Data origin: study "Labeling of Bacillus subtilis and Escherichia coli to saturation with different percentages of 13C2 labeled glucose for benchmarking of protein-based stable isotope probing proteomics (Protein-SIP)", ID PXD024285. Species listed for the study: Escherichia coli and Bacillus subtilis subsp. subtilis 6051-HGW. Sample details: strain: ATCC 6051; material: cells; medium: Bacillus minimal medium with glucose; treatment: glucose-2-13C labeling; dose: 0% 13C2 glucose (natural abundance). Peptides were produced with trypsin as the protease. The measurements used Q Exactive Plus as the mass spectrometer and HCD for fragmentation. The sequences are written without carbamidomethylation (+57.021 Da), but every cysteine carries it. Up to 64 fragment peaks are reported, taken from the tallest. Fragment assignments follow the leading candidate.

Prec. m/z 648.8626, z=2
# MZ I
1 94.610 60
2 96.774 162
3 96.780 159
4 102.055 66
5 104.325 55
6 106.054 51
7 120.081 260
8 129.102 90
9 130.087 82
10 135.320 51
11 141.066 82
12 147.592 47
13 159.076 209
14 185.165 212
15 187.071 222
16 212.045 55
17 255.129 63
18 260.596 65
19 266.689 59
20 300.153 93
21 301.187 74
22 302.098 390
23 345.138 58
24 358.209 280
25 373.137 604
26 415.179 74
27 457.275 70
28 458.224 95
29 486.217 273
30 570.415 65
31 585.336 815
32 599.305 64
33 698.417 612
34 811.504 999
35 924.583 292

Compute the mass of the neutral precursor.
Result 1295.711 Da; calc: (m/z − 1.00728) × 2.

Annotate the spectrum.
y1-H2O at 129.10; y1-NH3 at 130.09; a2 at 159.08; b2 at 187.07; int. DAI at 300.15; y3 at 301.19; b3 at 302.10; a4 at 345.14; y4 at 358.21; b4 at 373.14; y5 at 457.28; a5 at 458.22; b5 at 486.22; y7 at 585.34; b6 at 599.31; y8 at 698.42; y9 at 811.50; y10 at 924.58

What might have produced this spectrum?
N[Deamidated]ADAILLGAVGGPK
Chance of being right: 98%

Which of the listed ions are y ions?
y3, y4, y5, y7, y8, y9 and y10.